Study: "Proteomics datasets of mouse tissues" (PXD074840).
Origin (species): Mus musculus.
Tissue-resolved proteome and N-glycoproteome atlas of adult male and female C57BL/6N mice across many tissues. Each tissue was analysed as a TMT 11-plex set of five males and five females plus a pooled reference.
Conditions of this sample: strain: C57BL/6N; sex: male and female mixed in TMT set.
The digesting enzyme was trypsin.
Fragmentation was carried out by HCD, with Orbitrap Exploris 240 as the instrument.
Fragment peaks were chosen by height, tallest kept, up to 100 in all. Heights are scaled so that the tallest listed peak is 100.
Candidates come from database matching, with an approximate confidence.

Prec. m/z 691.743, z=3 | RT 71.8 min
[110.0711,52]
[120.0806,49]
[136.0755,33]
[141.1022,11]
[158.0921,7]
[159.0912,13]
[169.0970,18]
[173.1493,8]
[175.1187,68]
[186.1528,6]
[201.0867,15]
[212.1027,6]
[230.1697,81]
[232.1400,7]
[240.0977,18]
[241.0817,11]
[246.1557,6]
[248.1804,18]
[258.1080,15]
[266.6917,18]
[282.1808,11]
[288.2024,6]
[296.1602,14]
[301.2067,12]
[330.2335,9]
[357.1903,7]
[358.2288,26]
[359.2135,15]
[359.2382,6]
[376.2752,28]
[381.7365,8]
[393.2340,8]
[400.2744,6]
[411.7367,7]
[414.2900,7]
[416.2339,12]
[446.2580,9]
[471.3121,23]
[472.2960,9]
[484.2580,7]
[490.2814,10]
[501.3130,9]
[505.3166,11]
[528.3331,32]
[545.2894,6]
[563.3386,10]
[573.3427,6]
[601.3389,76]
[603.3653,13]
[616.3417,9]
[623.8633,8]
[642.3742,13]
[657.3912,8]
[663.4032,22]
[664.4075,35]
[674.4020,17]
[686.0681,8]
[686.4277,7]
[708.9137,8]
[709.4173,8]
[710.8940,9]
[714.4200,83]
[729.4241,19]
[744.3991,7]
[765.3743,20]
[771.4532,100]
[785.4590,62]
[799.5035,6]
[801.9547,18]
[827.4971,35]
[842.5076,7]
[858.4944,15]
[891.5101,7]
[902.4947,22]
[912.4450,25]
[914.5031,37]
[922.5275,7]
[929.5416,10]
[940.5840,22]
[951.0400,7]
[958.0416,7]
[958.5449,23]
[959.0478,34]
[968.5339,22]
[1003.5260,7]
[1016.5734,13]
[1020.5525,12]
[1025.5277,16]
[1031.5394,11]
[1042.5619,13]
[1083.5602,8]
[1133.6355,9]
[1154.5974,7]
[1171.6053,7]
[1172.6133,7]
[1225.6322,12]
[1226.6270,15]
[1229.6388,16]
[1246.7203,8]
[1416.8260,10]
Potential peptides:
1. [TMT6plex]-QLWGLLIEETEK[TMT6plex]R | near certain
Modified residues: a TMT 6/10/11-plex tag on the N-terminus and a TMT 6/10/11-plex tag on K12; Bonds covered: 11 of 12; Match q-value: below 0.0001; From protein: Spectrin beta chain, non-erythrocytic 1 (Sptbn1, Q62261); Organism: Mus musculus; Order taken from the database: T10-E11
Peak identities:
714.4200 → b(4)+
230.1697 → intact tag
175.1187 → y(1)+
827.4971 → b(5)+
358.2288 → b(1)+
471.3121 → b(2)+
940.5840 → b(6)+
801.9547 → y(11)++
266.6917 → y(2)++
858.4944 → y(12)++
159.0912 → imm W
1020.5525 → y(6)+
1416.8260 → y(10)+
446.2580 → y(5)++
1133.6355 → y(7)+
330.2335 → a(1)+
686.0681 → precursor-NH3+++
709.4173 → y(10)++ isotope
708.9137 → y(10)++
623.8633 → y(8)++
657.3912 → b(3)+
1246.7203 → y(8)+
381.7365 → y(4)++
158.0921 → y(1)-NH3+
891.5101 → y(5)+
357.1903 → internal LWG
1003.5260 → y(6)-NH3+
799.5035 → a(5)+
Apparently also in the isolation window: [TMT6plex]-EIEIAEQEMPALMALR, charge 3, m/z 691.70; its peaks: y(2)+ 288.2024, y(3)+ 359.2382, b(2)+ 472.2960, y(4)+ 490.2814, b(3)+ 601.3389, y(5)+ 603.3653, y(6)+ 674.4020, y(7)+ 771.4532, b(5)+ 785.4590, y(8)+ 902.4947, b(6)+ 914.5031, y(9)+ 1031.5394, b(7)+ 1042.5619, b(8)+ 1171.6053